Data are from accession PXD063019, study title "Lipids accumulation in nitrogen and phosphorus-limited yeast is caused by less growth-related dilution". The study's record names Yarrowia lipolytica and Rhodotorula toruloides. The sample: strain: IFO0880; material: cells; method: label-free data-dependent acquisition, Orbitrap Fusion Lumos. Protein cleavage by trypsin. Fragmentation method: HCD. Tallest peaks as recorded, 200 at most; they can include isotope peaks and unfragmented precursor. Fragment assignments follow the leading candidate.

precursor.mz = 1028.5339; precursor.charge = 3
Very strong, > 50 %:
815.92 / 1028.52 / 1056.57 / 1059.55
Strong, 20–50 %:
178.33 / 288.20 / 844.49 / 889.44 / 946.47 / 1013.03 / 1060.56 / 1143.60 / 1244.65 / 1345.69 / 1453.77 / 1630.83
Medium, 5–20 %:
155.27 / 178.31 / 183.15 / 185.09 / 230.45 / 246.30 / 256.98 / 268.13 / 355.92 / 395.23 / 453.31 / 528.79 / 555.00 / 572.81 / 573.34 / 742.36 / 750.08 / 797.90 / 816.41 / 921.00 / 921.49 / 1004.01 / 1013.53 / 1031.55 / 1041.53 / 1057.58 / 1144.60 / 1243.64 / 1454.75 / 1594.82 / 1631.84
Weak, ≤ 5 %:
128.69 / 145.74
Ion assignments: y2 +LR = 288.20; y5 +AVD = 573.34; y8 +GTI = 844.49; y10 +PD = 1056.57; y10²⁺ = 528.79; y11 +S = 1143.60; y12 +T = 1244.65; y13 +T = 1345.69; y16 +PST = 1630.83; y16²⁺ = 815.92; y18²⁺ +PL = 921.00; y20²⁺ +PS = 1013.03; b8 = 889.44; b9 +G = 946.47; b10 +L = 1059.55; b12 +PS = 1243.64; b14 +PL = 1453.77; b10-H2O = 1041.53; a10 = 1031.55; int PS = 185.09; int LPSP = 395.23; y18²⁺ M+1 = 921.49; y20²⁺ M+1 = 1013.53; y10 M+1 = 1057.58; b10 M+1 = 1060.56; y11 M+1 = 1144.60; y16 M+1 = 1631.84
Possible peptides:
1) LSHTSSYLGLPSPLPSTTTSPDGTIAVDLR [0.90]
Modified residues: none; Precursor mass error: -0.8 ppm; Share of listed intensity explained: 75%; Cleavages seen: 12 of 29; Precursor neutral mass: 3082.580 Da; Residues whose order the peaks leave open: L1-L8, P11-S12, P13-L14, P15-T17, P21-D22, G23-I25, A26-D28, L29-R30